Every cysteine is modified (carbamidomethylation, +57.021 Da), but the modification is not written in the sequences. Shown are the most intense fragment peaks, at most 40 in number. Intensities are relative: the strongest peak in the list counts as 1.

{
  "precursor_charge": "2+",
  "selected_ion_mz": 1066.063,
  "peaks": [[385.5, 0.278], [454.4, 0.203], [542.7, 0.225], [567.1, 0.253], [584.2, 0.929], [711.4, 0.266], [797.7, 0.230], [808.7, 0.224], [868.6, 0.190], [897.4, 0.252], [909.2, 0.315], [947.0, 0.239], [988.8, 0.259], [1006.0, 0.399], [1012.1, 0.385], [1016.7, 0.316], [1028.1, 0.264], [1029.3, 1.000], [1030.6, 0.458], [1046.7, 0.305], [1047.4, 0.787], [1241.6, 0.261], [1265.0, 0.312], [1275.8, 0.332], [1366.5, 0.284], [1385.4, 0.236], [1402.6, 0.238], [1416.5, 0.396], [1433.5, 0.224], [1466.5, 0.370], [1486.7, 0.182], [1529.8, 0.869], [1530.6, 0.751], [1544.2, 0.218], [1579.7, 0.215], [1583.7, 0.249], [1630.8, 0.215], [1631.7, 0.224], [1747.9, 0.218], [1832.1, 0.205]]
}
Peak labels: 584.2 b6-18, 711.4 y6-18, 1402.6 b14, 1529.8 y14, 1530.6 y14 iso1, 1630.8 b16 or y15
Top candidate: ATNLTTPASDESTIIDQLIK (confidence 0.60)

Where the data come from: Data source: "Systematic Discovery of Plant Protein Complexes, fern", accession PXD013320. This one is from Ceratopteris richardii. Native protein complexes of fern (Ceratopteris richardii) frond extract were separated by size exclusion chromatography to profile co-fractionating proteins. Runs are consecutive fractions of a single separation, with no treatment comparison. Sample conditions: run type: fraction series; material: frond extract; extract: native extract, size exclusion chromatography. Digestion: trypsin. Instrument used: Orbitrap Fusion. Fragments were measured at unit resolution, so match them within 0.5 m/z.